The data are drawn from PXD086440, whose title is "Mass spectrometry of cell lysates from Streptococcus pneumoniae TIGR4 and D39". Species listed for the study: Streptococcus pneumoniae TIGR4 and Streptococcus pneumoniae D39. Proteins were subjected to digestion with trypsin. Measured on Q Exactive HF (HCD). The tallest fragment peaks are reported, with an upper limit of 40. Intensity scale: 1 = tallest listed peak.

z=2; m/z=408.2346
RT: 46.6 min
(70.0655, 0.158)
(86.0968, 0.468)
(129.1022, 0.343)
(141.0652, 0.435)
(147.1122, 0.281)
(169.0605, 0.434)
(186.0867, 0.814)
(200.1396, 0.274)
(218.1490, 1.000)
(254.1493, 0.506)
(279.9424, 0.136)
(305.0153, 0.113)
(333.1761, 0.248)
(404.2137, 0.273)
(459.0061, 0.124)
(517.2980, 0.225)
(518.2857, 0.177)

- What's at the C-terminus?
  It is lysine (K).

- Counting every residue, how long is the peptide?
  8 residues in total.

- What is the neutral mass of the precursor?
  814.455 Da, which is the difference m/z − 1.00728 multiplied by 2.

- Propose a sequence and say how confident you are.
  ANILADAK (high)

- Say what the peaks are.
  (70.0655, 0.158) n/a
(86.0968, 0.468) imm(L/I)
(129.1022, 0.343) y1-H2O
(141.0652, 0.435) n/a
(147.1122, 0.281) y1
(169.0605, 0.434) b2-NH3
(186.0867, 0.814) b2
(200.1396, 0.274) y2-H2O
(218.1490, 1.000) y2
(254.1493, 0.506) n/a
(279.9424, 0.136) n/a
(305.0153, 0.113) n/a
(333.1761, 0.248) y3
(404.2137, 0.273) y4
(459.0061, 0.124) n/a
(517.2980, 0.225) y5
(518.2857, 0.177) n/a

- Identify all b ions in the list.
  b2.

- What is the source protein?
  ATP synthase subunit b (atpF, Q04HT5, Streptococcus pneumoniae), residues 93 to 100.